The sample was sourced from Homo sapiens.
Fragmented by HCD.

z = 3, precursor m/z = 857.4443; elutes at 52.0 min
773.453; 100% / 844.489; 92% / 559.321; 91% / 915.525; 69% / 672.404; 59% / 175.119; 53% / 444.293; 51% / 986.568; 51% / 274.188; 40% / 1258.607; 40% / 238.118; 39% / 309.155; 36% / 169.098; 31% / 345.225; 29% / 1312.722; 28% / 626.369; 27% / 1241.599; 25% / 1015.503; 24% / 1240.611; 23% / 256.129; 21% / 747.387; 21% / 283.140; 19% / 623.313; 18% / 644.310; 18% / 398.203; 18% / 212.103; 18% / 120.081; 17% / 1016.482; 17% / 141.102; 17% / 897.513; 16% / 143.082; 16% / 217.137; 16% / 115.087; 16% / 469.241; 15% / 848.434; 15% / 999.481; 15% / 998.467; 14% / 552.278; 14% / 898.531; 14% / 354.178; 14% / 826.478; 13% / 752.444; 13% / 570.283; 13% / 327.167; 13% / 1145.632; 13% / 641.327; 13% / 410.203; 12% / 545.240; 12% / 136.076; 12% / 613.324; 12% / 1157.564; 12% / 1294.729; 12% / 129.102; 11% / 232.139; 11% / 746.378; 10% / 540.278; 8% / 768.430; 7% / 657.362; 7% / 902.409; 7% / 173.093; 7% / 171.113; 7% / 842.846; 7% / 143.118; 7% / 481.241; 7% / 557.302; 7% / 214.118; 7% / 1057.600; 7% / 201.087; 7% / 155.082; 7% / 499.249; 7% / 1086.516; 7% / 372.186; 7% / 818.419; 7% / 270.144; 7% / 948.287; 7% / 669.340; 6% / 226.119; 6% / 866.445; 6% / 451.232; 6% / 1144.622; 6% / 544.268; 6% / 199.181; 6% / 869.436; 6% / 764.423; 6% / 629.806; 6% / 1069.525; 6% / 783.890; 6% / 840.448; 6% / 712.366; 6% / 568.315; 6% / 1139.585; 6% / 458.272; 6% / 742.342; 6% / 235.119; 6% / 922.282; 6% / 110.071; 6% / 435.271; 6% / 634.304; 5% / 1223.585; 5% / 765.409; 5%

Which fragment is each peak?
175.12 (y1 +R), 274.19 (y2 +V), 345.23 (y3 +A), 444.29 (y4 +V), 559.32 (y5 +D), 672.40 (y6 +L), 773.45 (y7 +T), 844.49 (y8 +A), 915.53 (y9 +A), 986.57 (y10 +A), 1057.60 (y11 +A), 1312.72 (y14 +PAS), 545.24 (b5), 644.31 (b6 +V), 902.41 (b9 +NSG), 1157.56 (b12 +IAA), 1258.61 (b13 +T), 826.48 (y8-H2O), 897.51 (y9-H2O), 998.47 (b10-NH3), 1240.61 (b13-H2O), 217.14 (a2), 115.09 (int AA-CO), 141.10 (int PA-CO), 143.08 (int AA), 143.12 (int GI-CO), 155.08 (int AT-H2O), 169.10 (int PA), 171.11 (int GI), 173.09 (int AT), 214.12 (int VN), 238.12 (int PAS-H2O), 256.13 (int PAS), 270.14 (int ATP), 327.17 (int PASA), 372.19 (int NSGI), 398.20 (int PASAA), 469.24 (int PASAAA)

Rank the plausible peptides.
MLDGQVNSGIAATPASAAAATLDVAVR
Reliability: 0.99
Competing matches: none in contention

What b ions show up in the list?
b5, b6, b9, b12 and b13.